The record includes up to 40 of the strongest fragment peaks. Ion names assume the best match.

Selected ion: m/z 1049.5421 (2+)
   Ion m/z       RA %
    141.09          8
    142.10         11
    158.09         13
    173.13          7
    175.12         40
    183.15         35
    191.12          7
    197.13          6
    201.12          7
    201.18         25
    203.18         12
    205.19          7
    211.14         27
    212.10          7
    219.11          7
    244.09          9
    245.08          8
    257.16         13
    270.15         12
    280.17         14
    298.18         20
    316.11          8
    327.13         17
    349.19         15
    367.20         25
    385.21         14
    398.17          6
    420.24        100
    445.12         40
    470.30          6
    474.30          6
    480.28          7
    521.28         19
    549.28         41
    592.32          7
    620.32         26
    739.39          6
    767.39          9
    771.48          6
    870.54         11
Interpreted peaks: 158.09: y1-NH3, 173.13: int. LS-CO, 175.12: y1, 183.15: int. PL-CO, 191.12: int. AF-CO, 197.13: int. VP, 201.12: int. LS, 211.14: int. PL, 219.11: int. AF, 244.09: int. QD, 257.16: y2-NH3, 280.17: int. PLS-H2O, 298.18: int. PLS, 385.21: int. PLSS, 420.24: b1, 474.30: y4, 521.28: a2, 549.28: b2, 592.32: a3, 620.32: b3, 739.39: a4, 767.39: b4, 771.48: y7, 870.54: y8
Call: (+304.21)-DEAFAM(+15.99)QDVPLSSIVR (99%)
Matched intensity: 68%
Bond coverage: 8 of 15
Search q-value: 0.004
Order taken from the database: A5-D8, P10-S12, S13-V15

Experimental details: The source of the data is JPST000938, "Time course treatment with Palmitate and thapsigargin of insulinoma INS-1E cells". Origin (species): Rattus rattus. Recorded for this sample: material: INS-1E insulinoma cells; strain: INS-1E. Enzyme used for proteolysis: trypsin. Precursors were fragmented using HCD; instrument: LTQ Orbitrap Velos.